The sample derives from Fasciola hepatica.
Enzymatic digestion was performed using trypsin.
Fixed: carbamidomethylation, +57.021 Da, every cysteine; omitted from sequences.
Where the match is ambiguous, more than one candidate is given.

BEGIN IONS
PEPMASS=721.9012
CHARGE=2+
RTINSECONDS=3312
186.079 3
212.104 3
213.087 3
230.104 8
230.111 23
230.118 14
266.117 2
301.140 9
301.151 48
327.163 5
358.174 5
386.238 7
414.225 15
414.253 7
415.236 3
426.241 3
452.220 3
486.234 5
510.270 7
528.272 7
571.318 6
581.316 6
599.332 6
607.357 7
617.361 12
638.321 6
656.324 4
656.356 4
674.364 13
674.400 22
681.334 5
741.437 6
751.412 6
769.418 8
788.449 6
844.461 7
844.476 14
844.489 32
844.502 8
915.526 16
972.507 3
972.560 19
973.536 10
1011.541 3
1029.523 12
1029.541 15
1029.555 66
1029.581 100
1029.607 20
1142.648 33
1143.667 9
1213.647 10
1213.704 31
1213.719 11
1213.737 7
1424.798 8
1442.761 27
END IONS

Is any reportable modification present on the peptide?
None.

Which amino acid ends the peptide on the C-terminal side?
K (lysine).

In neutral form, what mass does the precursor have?
1441.788 Da; that is (m/z − 1.00728) times 2.

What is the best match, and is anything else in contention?
1) TQAIGGAGLGGTGALAK (confidence 99%)

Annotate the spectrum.
212.104 -> b2-H2O, 213.087 -> b2-NH3, 230.111 -> b2, 301.151 -> b3, 510.270 -> b6-H2O, 528.272 -> b6, 607.357 -> y15^2, 617.361 -> y7, 638.321 -> b8-H2O, 656.324 -> b8, 751.412 -> b9-H2O, 769.418 -> b9, 844.489 -> y10, 915.526 -> y11, 972.560 -> y12, 1011.541 -> y13-H2O, 1029.581 -> y13, 1142.648 -> y14, 1213.704 -> y15